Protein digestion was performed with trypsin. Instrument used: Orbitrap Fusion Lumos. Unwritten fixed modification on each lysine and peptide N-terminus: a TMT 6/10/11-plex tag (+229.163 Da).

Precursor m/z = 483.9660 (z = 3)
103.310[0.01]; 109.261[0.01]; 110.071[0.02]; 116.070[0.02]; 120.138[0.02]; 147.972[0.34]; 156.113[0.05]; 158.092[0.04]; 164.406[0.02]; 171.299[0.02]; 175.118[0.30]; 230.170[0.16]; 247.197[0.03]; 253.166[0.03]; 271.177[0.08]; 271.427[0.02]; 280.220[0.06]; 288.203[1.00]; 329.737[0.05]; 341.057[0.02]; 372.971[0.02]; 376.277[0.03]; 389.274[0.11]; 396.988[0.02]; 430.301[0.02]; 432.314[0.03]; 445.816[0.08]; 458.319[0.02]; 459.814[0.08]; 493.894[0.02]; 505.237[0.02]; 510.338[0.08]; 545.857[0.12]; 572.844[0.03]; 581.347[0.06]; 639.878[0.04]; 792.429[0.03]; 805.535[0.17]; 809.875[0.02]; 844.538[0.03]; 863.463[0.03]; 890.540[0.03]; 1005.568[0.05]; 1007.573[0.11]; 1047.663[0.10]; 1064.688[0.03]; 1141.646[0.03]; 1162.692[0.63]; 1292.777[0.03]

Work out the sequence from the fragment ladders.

A precursor at m/z 483.9660 with charge 3+ means a neutral mass of 1448.876 Da.

Reading from the C-terminal end, the y series starts at water plus a proton (19.018):
y1 175.118: +156.100 = R
y2 288.203: +113.085 = L/I
y? 792.429: +504.226 = a gap that this step does not resolve
y? 863.463: +71.034 = A
Gap between the last y ion and the whole peptide (MH+): 586.42 = K(+229.16) with the terminal +229.16

The b series is read from the N-terminus and starts from a proton (1.007):
b? 805.535: +804.528 = a gap that this step does not resolve
b? 1047.663: +242.128 = maybe E + L/I; order not shown
b? 1162.692: +115.029 = D
Last b ion to MH+ minus water: 269.18 = maybe L/I + R; order not shown

Across the two ladders, b 805.535 to the complement of y 792.429: 147.07 = F

From these steps alone: KAF<242.128>DLR. Any L could be I.

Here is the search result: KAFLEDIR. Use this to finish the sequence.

LE weighs 242.127, for the gap of 242.128.
Whole peptide: calculated 1448.876 Da, measured 1448.876.

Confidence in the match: secure, 99%
Peak assignments: 158.092 (y1-17), 175.118 (y1), 230.170 (intact tag), 271.177 (y2-17), 288.203 (y2), 329.737 (b2(2+)), 459.814 (b4(2+)), 572.844 (b6-18(2+)), 792.429 (y6), 805.535 (b3), 863.463 (y7), 1047.663 (b5), 1162.692 (b6)